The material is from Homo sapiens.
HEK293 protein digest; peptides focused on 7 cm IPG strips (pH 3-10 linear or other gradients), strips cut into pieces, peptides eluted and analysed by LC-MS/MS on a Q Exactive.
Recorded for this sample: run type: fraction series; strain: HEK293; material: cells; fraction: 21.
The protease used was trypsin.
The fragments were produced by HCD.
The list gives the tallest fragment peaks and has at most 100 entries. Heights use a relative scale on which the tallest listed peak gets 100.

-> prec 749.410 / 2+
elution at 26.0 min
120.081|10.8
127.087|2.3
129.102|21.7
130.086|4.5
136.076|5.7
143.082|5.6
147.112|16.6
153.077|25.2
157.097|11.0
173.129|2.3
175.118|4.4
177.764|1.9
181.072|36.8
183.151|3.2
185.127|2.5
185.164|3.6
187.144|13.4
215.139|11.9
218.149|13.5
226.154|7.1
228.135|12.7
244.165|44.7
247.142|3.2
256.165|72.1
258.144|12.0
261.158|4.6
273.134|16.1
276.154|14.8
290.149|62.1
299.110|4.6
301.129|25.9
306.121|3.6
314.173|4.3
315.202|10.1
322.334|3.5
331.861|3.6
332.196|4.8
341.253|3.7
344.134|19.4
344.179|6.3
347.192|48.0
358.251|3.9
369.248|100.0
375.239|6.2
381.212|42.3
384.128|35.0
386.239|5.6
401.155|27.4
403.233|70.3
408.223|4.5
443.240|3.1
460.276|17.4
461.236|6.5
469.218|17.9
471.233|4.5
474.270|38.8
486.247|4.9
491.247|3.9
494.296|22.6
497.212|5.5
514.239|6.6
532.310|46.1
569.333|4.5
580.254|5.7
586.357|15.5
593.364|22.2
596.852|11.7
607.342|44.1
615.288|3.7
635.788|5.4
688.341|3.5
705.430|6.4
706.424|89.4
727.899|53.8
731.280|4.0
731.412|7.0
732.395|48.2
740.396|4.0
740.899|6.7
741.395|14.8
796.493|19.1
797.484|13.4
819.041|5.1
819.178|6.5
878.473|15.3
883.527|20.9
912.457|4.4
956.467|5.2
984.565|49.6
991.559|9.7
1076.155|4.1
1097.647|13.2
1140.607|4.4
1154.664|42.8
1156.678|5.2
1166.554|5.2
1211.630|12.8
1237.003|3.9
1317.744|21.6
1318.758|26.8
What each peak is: y1-H2O (129.102), y1-NH3 (130.086), imm(Y) (136.076), y1 (147.112), a1 (153.077), b1 (181.072), y2-H2O (226.154), y2 (244.165), internal LAA (256.165), y3 (315.202), b2 (344.134), y4 (386.239), b3 (401.155), a4 (486.247), b9-H2O++ (491.247), b4 (514.239), y6-NH3 (569.333), y6 (586.357), b5 (615.288), precursor-H2O++ (740.396), precursor-NH3++ (740.899), y8 (796.493), y9 (883.527), b8 (912.457), y10 (984.565), y11 (1097.647), y12 (1154.664), y13 (1317.744), y13 iso1 (1318.758)
Sequence: [Carbamyl]-HYGITSPISLAAPK (99%)
Modified residues: carbamylation on the N-terminus; Calculated mass: 1496.7987 Da; Intensity explained: 32%; Bond coverage: 11 of 13; From protein: Poly(A) polymerase alpha (PAPOLA, P51003); Position in protein: 19-32; Taxon: Homo sapiens; Order not fixed by the main ion series: P7-I8, S9-L10